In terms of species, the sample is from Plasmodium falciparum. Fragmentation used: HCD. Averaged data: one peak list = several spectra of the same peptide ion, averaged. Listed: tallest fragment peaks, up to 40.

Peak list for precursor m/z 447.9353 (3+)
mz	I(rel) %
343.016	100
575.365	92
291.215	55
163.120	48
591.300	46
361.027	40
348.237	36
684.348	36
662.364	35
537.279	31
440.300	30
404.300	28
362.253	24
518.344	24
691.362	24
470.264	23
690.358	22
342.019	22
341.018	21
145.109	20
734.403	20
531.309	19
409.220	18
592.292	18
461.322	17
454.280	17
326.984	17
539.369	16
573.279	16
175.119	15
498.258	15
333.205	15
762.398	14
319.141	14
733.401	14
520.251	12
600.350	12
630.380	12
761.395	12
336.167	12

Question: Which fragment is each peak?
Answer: {"whole tag": 145.109, "y1": 291.215, "y2": 348.237, "y3": 461.322, "y4": 518.344, "b3": 531.309, "y5": 575.365, "b4": 630.380}

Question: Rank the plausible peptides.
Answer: [+144.1021]-ILC[+57.0215]VHGGIGK[+144.1021] [99%]

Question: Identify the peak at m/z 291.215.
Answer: The signal at m/z 291.215 corresponds to y1, namely the last residue (K), charge 1+.

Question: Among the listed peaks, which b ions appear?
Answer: b3 and b4.